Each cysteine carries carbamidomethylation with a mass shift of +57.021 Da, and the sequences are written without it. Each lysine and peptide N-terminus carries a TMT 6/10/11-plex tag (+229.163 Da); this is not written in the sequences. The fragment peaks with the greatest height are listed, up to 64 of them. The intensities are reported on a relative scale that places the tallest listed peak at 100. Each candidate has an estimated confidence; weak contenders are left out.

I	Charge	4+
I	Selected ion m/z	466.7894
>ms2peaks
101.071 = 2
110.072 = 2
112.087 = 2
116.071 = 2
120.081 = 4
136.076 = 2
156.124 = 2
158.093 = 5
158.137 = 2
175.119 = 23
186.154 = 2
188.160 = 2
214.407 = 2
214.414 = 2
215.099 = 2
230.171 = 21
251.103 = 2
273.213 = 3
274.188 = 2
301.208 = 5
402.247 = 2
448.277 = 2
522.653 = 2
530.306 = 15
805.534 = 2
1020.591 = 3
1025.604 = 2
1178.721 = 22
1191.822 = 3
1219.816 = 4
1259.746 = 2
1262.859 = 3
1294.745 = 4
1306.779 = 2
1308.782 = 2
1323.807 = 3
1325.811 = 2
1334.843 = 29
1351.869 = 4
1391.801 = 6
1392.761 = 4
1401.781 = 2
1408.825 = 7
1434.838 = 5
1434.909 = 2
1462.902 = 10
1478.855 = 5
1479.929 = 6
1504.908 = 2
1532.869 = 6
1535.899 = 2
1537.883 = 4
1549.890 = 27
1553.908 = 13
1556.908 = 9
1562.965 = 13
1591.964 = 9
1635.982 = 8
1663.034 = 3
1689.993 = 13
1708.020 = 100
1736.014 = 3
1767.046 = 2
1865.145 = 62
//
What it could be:
1. AFKGKDQQVR (99%)
Modifications: only the fixed ones; Precursor mass error: -0.8 ppm; Bond coverage: 8 of 9; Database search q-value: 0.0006; Protein match: Branched-chain-amino-acid aminotransferase, mitochondrial (BCAT2, O15382)
Interpreted peaks: {"101.071": "immonium Q", "112.087": "immonium R-NH3", "120.081": "immonium F", "158.093": "y1-NH3", "175.119": "y1", "230.171": "cleaved tag", "273.213": "a1", "274.188": "y2", "301.208": "b1", "402.247": "y3", "448.277": "b2", "530.306": "y4", "805.534": "b3", "1191.822": "a5", "1219.816": "b5", "1334.843": "b6", "1434.909": "a7", "1462.902": "b7"}

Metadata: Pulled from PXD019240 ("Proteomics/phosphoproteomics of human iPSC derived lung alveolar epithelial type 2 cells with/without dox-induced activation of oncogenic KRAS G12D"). Source organism: Homo sapiens. Digested with trypsin. Measured on Q Exactive HF-X. The peak lists were processed by MaxQuant, which moves fragments of known charge to their 1+ m/z.